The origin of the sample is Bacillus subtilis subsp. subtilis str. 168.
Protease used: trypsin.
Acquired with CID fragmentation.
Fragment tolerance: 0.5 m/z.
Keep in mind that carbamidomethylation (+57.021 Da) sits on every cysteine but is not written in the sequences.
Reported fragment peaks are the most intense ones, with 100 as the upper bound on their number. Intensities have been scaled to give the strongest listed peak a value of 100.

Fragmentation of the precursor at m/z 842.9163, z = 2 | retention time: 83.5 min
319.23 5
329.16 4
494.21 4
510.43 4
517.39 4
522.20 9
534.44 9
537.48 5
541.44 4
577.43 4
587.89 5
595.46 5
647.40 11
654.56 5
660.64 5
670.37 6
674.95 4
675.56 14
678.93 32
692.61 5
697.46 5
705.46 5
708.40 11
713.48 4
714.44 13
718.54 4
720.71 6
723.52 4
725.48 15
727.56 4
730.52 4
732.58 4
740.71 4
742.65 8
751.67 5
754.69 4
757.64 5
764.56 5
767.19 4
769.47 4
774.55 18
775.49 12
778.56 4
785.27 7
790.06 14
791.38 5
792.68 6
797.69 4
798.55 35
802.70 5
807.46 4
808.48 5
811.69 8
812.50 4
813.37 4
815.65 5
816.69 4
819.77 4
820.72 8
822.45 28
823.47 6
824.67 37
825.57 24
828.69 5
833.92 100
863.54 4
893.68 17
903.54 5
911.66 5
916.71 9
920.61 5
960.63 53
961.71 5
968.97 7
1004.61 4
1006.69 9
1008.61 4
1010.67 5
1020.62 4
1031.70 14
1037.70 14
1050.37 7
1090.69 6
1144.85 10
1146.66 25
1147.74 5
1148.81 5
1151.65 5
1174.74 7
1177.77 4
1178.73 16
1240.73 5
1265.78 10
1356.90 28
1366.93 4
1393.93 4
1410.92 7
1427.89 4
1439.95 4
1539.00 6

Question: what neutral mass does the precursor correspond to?
By the relation M = (m/z − 1.00728) × 2, M is 1683.818 Da.

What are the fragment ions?
| m/z | ion |
|---|---|
| 534.44 | y(4) |
| 647.40 | y(5) |
| 775.49 | y(6) |
| 903.54 | y(7) |
| 960.63 | y(8) |
| 1146.66 | y(9) |
| 1356.90 | y(11) |
| 678.93 | y(11)^2 |
| 1427.89 | y(12) |
| 714.44 | y(12)^2 |
| 329.16 | b(3) |
| 725.48 | b(6) |
| 1151.65 | b(10) |
| 517.39 | y(4)-NH3 |
| 708.40 | b(6)-NH3 |
| 764.56 | b(7)-H2O |
| 1020.62 | b(9)-H2O |
| 697.46 | a(6) |
| 833.92 | p-H2O^2 |
| 961.71 | y(8)+i |
| 1147.74 | y(9)+i |

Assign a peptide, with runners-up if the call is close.
1. QEAPLWGQQLTEER, very high

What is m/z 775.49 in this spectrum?
The peak at m/z 775.49 is the ion y(6), which here means the last 6 residues (QLTEER), charge 1+.